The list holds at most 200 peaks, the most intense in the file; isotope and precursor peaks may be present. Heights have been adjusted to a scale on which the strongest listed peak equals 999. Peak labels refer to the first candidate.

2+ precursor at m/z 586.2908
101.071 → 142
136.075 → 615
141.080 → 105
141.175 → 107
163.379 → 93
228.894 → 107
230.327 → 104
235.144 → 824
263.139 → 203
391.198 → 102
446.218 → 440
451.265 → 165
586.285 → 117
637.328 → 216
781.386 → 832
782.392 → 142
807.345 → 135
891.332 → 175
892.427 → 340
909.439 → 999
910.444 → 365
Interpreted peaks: 451.265 -> y3; 637.328 -> y5; 781.386 -> y7; 909.439 -> y8; 263.139 -> b2; 391.198 -> b3; 446.218 -> y8-H2O^2; 235.144 -> a2; 586.285 -> parent^2; 101.071 -> immonium Q; 136.075 -> immonium Y; 782.392 -> y7+i; 910.444 -> y8+i
Proposed sequence: YVQGSGELYR - probable
Formula: C52H78N14O17; Error: +0.1 ppm; Share of listed intensity explained: 82%; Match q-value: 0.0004; Protein match: Glycerol dehydrogenase (gldA, A0A4P9CCR6); Taxon: Eubacterium maltosivorans

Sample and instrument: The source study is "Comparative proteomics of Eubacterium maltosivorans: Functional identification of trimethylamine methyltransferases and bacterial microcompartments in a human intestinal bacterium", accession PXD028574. Taxon: Eubacterium maltosivorans. Eubacterium maltosivorans, a human gut bacterium, was grown on different quaternary amines (carnitine, choline, betaine) and a further condition to identify proteins such as trimethylamine methyltransferases and bacterial microcompartment proteins involved in their degradation. Each condition was done in two biological replicates and analysed by shotgun proteomics. Recorded for this sample: material: cells; medium: basal medium with 2.5 g/L peptone and 2.5 g/L yeast extract; time: late exponential phase. Digestion was done with trypsin. Peptides were fragmented with HCD and the spectra were recorded on Orbitrap Exploris 480.